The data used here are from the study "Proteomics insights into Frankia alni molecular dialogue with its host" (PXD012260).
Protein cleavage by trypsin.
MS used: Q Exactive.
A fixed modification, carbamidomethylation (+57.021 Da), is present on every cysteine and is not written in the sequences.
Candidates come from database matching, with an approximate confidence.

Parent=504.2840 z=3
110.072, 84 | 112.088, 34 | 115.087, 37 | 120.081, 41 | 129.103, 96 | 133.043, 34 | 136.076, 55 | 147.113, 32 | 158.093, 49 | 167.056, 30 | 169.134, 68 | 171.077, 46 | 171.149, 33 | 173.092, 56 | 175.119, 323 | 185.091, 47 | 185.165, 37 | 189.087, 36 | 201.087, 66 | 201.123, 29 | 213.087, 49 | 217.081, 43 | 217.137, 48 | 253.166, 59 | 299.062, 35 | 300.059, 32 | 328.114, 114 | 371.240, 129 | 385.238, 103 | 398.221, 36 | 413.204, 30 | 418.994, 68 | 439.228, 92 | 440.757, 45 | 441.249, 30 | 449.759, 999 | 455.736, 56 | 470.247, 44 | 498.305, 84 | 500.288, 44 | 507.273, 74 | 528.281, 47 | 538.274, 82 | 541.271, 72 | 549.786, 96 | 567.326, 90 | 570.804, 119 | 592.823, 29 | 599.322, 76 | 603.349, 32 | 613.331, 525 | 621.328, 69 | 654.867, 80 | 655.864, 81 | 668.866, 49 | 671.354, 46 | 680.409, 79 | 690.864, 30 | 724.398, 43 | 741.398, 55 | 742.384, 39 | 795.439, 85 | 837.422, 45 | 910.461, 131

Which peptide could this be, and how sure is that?
* LRLDDERIEPVR [99%]

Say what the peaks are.
112.088 → R-NH3 immonium
158.093 → y1-NH3
175.119 → y1
253.166 → b2-NH3
371.240 → y3
385.238 → y6^2+
440.757 → y7-H2O^2+
441.249 → y7-NH3^2+
449.759 → y7^2+
498.305 → b4
500.288 → y4
507.273 → y8^2+
528.281 → int. ERIE
570.804 → b9^2+
613.331 → b5
621.328 → y10^2+
668.866 → b11^2+
690.864 → y11-NH3^2+

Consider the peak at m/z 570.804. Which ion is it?
The ion at m/z 570.804 is b9^2+, corresponding to the first 9 residues (LRLDDERIE), charge 2+.